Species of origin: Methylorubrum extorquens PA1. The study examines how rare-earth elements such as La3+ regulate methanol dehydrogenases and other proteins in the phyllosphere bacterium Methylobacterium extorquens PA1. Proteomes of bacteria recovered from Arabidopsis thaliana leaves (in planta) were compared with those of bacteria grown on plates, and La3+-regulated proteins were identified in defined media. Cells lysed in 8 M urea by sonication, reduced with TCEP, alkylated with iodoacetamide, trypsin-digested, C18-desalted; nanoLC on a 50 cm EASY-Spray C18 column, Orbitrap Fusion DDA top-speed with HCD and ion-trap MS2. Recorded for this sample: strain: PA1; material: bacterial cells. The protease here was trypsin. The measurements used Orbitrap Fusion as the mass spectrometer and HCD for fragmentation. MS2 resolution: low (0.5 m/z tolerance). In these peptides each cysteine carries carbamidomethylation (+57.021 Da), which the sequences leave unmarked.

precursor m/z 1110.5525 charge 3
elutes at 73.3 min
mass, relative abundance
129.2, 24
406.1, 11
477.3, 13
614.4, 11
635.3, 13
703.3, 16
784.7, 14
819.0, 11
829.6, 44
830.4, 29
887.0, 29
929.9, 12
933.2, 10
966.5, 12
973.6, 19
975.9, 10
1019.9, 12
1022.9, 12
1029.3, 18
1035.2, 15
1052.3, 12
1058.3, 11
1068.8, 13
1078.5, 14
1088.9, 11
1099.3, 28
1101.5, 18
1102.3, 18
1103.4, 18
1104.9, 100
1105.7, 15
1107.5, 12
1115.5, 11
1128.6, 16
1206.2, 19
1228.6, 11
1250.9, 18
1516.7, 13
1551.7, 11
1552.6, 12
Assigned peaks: 406.1 is y3, 477.3 is y4, 614.4 is y5, 1058.3 is y9, 1115.5 is y10, 1228.6 is y11, 829.6 is y15++, 887.0 is y16++, 1022.9 is y19++, 1101.5 is y21++, 1250.9 is y24++, 1516.7 is y29++, 1551.7 is y30++, 1035.2 is y30+++, 1128.6 is b11, 975.9 is b29+++, 1206.2 is y23-H2O++, 1099.3 is b22-H2O++, 703.3 is a7, 129.2 is y1-H2O or y2-H2O++, 1104.9 is precursor-H2O+++
Best match: KVASSEEVAQVGTISAN[Deamidated]GDKEIGEMIAHAMQK (prob. 0.85)
Monoisotopic mass: 3328.6279 Da
Backbone bonds with an ion: 13 of 31
Order not fixed by the main ion series: K1-V2, S4-V8, A9-V11, G12-T13, I14-A16, G18-E21, E24-A27, M30-K32